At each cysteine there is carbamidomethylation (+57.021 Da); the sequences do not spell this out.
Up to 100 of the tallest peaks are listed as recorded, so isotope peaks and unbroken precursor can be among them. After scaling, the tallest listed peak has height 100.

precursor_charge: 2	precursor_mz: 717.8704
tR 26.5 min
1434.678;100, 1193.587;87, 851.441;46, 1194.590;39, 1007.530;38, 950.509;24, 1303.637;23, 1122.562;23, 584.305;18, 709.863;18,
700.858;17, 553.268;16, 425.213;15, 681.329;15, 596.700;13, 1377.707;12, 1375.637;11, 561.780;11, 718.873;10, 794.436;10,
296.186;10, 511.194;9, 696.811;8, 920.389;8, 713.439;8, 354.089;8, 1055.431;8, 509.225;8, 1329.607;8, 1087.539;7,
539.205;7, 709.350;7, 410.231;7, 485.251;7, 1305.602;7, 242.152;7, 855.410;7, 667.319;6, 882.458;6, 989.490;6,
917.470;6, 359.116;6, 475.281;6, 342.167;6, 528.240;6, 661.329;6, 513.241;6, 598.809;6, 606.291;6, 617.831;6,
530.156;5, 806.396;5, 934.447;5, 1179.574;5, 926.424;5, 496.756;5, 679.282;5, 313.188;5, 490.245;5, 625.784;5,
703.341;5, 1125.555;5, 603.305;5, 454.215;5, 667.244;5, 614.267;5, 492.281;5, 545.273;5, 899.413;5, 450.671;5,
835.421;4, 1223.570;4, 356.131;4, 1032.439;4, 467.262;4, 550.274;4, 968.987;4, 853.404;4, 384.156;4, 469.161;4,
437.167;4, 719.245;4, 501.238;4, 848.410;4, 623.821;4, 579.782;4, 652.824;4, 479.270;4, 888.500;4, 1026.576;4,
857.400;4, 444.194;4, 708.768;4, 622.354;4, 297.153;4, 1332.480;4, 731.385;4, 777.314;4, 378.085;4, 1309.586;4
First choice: LQAN[Deamidated]GVGLQQYSR - near certain
PTMs: deamidation on N4; Theoretical neutral mass: 1433.7263 Da; Bond coverage: 9 of 12; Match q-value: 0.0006; Precursor neutral mass: 1433.726 Da; Residues the ladder does not order: G7-L8, Y11-R13
Interpreted peaks:
| m/z | ion |
|---|---|
| 425.213 | y3 |
| 553.268 | y4 |
| 681.329 | y5 |
| 851.441 | y7 |
| 950.509 | y8 |
| 1007.530 | y9 |
| 1122.562 | y10 |
| 561.780 | y10(2+) |
| 1193.587 | y11 |
| 661.329 | y12(2+) |
| 242.152 | b2 |
| 313.188 | b3 |
| 584.305 | b6 |
| 882.458 | b9 |
| 1303.637 | y12-H2O |
| 652.824 | y12-NH3(2+) |
| 709.350 | precursor-NH3(2+) |
| 1194.590 | y11 M+1 |

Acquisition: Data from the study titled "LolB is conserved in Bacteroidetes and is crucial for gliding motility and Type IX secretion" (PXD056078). The analysed material came from Flavobacterium johnsoniae. Peptides were produced with trypsin as the protease. Instrument used: timsTOF Pro.